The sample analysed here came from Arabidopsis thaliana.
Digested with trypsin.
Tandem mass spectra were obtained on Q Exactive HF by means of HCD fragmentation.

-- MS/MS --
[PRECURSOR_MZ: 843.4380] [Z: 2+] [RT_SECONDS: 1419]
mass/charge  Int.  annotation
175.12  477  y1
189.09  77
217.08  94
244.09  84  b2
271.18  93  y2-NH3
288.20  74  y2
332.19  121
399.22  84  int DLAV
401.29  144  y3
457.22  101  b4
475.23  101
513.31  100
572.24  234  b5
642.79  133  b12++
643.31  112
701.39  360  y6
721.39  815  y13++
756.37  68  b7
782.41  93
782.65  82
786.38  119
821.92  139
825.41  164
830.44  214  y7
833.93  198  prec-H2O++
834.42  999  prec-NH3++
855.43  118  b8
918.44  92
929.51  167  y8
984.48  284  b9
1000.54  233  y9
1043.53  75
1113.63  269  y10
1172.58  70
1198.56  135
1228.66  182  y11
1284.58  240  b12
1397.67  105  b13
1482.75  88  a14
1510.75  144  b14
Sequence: NEGRDLAVEGNEIIR as its M+1 isotope
Probability correct: 0.90
Lower-ranked matches: none found
Modifications: none
Calculated mass: 1683.8540 Da
Matched intensity: 79%
Observed mass: 1684.861 Da (M+1 peak)
Order taken from the database: N1-E2, G3-R4, G10-E12